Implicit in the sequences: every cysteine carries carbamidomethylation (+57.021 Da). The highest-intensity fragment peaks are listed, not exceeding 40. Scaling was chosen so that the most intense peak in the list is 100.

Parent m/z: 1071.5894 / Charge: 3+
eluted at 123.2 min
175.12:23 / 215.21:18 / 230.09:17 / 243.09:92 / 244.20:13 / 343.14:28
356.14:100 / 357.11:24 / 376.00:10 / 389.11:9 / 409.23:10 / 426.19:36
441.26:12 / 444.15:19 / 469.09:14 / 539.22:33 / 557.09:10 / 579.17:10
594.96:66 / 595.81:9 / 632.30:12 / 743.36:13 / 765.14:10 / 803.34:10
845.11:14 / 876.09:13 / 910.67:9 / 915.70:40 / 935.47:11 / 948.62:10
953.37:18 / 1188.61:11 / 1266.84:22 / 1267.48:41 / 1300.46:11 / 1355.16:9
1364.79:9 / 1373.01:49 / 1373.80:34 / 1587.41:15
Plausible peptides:
* LELLPDPLLRPSPLLATGQPAGSEDLTKDR (0.90)
Formula: C142H238N38O46
Monoisotopic mass: 3211.7452 Da
Mass error: +0.4 ppm
Backbone bonds with an ion: 8 of 29
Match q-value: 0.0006
Explained peaks:
175.12:23 y1 / 215.21:18 a2 / 230.09:17 ? / 243.09:92 b2 / 244.20:13 ? / 343.14:28 ?
356.14:100 b3 / 357.11:24 b3 isotope / 376.00:10 ? / 389.11:9 ? / 409.23:10 ? / 426.19:36 ?
441.26:12 a4 / 444.15:19 ? / 469.09:14 b4 / 539.22:33 ? / 557.09:10 ? / 579.17:10 ?
594.96:66 y11++ / 595.81:9 ? / 632.30:12 y5 / 743.36:13 ? / 765.14:10 ? / 803.34:10 ?
845.11:14 y24+++ / 876.09:13 ? / 910.67:9 ? / 915.70:40 y26+++ / 935.47:11 y18++ / 948.62:10 ?
953.37:18 y27+++ / 1188.61:11 y11 / 1266.84:22 y24++ / 1267.48:41 ? / 1300.46:11 ? / 1355.16:9 ?
1364.79:9 ? / 1373.01:49 y26++ / 1373.80:34 ? / 1587.41:15 ?

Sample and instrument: The protease here was trypsin. Acquired with HCD fragmentation. Fragment m/z values are accurate only to about 0.5.